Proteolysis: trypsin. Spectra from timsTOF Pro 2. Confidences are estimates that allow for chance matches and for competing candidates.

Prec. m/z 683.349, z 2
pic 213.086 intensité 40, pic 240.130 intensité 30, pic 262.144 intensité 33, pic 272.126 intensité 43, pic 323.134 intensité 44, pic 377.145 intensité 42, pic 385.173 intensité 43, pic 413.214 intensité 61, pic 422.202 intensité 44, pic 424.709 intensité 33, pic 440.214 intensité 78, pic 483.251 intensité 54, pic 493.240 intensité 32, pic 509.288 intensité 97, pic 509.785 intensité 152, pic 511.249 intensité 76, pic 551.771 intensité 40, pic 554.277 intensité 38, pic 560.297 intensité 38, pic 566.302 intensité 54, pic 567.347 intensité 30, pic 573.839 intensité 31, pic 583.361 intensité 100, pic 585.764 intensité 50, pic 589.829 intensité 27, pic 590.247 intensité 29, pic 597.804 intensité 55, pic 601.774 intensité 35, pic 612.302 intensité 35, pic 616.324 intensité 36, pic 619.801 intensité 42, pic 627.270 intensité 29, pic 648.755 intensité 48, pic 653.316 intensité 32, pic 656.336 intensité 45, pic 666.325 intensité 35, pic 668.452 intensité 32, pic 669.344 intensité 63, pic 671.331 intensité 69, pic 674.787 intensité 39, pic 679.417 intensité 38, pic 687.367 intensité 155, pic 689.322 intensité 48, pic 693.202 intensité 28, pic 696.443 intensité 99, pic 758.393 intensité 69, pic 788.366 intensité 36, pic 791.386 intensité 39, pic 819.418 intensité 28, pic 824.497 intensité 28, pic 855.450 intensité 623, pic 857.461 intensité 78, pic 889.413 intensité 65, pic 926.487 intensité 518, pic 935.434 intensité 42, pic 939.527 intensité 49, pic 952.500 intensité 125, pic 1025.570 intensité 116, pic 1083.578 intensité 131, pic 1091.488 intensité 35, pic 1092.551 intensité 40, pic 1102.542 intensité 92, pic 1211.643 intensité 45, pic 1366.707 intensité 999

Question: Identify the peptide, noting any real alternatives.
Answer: GPEGVAPAPEGEKK - near certain, 99%

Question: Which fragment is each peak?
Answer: b4-H2O at 323.134, b5-H2O at 422.202, b5 at 440.214, a6 at 483.251, b6-H2O at 493.240, b6 at 511.249, y12-NH3^2 at 597.804, y6-H2O at 669.344, y6 at 687.367, y7 at 758.393, y8 at 855.450, y9 at 926.487, y10 at 1025.570, b12 at 1091.488, y12 at 1211.643

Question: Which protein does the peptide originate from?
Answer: Hypoxia up-regulated protein 1 (HYOU1, Q9Y4L1), residues 673 to 686.

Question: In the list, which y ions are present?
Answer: y6, y7, y8, y9, y10 and y12.

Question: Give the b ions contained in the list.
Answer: b5, b6 and b12.